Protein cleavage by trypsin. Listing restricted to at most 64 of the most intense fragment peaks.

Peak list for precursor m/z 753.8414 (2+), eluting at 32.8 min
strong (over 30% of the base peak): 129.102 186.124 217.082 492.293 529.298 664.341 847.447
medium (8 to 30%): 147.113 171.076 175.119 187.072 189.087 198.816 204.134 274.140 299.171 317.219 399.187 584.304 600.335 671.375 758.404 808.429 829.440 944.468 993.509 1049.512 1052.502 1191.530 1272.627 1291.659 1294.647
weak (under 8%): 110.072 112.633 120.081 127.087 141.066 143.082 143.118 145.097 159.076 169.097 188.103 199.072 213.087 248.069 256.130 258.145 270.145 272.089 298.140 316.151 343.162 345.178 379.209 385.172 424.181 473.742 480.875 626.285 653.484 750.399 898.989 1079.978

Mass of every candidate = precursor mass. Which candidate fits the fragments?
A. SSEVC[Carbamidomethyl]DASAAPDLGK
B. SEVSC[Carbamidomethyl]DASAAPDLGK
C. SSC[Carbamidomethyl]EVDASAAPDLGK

Result: B, SEVSC[Carbamidomethyl]DASAAPDLGK. Ion matches (b and y): 9 for A, 12 for B and 9 for C.

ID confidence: 99%
Peak identities:
147.113  y1
204.134  y2
317.219  y3
529.298  y5
600.335  y6
671.375  y7
758.404  y8
829.440  y9
944.468  y10
1191.530  y12
217.082  b2
316.151  b3
129.102  y1-H2O
186.124  y2-H2O
199.072  b2-H2O
298.140  b3-H2O
385.172  b4-H2O
189.087  a2
Likely interfering peptide: SSVALSDPATASTTAK [z=2] - b3 274.140, b4 345.178, y8 750.399, y9 847.447, y11 1049.512